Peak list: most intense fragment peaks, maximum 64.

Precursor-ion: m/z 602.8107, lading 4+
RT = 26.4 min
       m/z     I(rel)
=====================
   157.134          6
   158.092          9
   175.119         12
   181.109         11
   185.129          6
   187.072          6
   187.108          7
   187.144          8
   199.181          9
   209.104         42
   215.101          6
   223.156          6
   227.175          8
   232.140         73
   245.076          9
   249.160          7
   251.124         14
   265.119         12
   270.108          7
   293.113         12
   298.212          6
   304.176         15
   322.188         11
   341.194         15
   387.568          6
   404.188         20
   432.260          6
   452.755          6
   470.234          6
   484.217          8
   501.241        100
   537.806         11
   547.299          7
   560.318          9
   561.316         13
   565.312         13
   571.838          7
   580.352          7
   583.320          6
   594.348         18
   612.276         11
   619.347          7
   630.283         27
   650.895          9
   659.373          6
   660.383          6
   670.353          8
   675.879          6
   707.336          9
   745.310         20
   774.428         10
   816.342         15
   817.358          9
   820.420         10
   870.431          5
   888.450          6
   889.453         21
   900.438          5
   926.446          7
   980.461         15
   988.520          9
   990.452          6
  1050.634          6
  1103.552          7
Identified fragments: 175.119 (y1+); 232.140 (y2+); 404.188 (y4+); 501.241 (y5+); 251.124 (y5++); 630.283 (y6+); 745.310 (y7+); 816.342 (y8+); 209.104 (b2+); 322.188 (b3+); 565.312 (b5+); 452.755 (b8++); 537.806 (b10++); 594.348 (b11++); 650.895 (b12++); 158.092 (y1-NH3+); 484.217 (y5-NH3+); 612.276 (y6-H2O+); 304.176 (b3-H2O+); 547.299 (b5-H2O+); 181.109 (a2+); 157.134 (int(AI-CO)); 185.129 (int(AI)); 187.072 (int(AD)); 199.181 (int(II-CO)); 227.175 (int(II)); 245.076 (int(DE)); 265.119 (int(YE-CO)); 270.108 (int(PGD)); 293.113 (int(YE)); 298.212 (int(AII))
Rank 1: HAIKDPNKVAIIYEADEPGDGR, probability 0.99
PTMs: none
Chemical formula: C105H166N30O35
Calculated mass: 2407.2132 Da
Protein match: Acetyl-coenzyme A synthetase (MMYC01_200730, A0A175WGR3)
Position in protein: 93-114

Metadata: The analysed material came from Madurella mycetomatis. Sample details: strain: MM55; material: mycelia; treatment: iron limitation; time: 7 days; medium: iron-deplete yeast nitrogen base with glucose and glutamine, pH 6.5; extract: SDS lysate, FASP tryptic digest. The enzyme used for digestion was trypsin. Instrument = Q Exactive; fragmentation = HCD.